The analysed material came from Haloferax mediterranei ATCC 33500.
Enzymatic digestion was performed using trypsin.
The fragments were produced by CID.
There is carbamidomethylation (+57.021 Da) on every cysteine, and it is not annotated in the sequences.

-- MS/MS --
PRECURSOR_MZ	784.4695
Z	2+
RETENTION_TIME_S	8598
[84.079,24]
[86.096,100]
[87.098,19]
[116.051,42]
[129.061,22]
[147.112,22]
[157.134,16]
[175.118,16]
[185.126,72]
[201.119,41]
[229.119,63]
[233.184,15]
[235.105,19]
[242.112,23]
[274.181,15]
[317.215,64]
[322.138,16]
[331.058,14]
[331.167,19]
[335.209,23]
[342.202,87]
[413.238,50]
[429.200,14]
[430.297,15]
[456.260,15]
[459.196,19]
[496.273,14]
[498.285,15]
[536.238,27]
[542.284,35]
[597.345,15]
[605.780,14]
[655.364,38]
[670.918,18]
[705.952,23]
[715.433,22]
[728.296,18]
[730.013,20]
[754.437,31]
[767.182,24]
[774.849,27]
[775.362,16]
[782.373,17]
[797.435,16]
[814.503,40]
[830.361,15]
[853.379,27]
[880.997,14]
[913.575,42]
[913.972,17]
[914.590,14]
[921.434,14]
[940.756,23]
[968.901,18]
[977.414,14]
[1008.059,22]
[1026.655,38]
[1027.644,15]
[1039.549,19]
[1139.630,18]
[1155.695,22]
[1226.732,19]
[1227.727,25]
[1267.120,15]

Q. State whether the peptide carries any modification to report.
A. No, none.

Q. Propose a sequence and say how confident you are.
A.
  DLLAELVVDAVLAVK (confidence 99%)

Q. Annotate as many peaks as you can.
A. 86.10 immonium L/I; 87.10 immonium L/I iso1; 147.11 y1; 157.13 LA-CO internal; 185.13 LA internal; 229.12 b2; 317.22 y3; 342.20 b3; 413.24 b4; 430.30 y4; 542.28 b5; 655.36 b6; 715.43 y7; 754.44 b7; 814.50 y8; 913.58 y9; 1026.66 y10; 1039.55 b10; 1155.70 y11; 1226.73 y12; 1227.73 y12 iso1

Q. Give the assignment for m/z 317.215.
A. For m/z 317.215, the assignment is y3: the last 3 residues (AVK), charge 1+.